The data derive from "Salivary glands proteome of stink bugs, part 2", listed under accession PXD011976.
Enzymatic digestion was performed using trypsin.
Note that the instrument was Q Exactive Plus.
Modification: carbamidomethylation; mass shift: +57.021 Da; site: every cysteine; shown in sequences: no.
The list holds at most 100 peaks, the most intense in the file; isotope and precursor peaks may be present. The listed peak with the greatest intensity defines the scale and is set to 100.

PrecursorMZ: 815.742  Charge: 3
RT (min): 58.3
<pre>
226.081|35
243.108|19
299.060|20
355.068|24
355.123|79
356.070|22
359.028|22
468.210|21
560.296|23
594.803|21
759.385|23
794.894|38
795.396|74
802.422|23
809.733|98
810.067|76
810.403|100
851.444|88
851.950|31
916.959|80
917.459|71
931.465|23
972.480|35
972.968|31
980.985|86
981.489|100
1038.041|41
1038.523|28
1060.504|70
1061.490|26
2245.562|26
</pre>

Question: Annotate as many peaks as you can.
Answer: y4 at 560.296; y6 at 802.422; y7 at 931.465; y8 at 1060.504; y9^2 at 594.803; y12^2 at 759.385; y13^2 at 794.894; y14^2 at 851.444; y15^2 at 916.959; y16^2 at 980.985; b2 at 243.108; y16-17^2 at 972.480; b2-17 at 226.081; b3-17 at 355.123; b4-17 at 468.210; p-18^3 at 809.733; p-18^3+i at 810.067; p-18^3+2i at 810.403; y14^2+i at 851.950; y15^2+i at 917.459; y16^2+i at 981.489

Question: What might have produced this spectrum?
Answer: QNELQMLADTIKEEELAQWR
Probability correct: 99%

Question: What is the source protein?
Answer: ATP synthase subunit b (NEZAVI_LOCUS11352, A0A9P0HHE3), residues 138 to 157.

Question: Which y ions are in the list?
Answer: y4, y6, y7, y8, y9, y12, y13, y14, y15 and y16.

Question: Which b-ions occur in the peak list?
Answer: b2.

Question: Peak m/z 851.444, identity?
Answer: At m/z 851.444 the ion is y14^2, which denotes the last 14 residues (LADTIKEEELAQWR), charge 2+.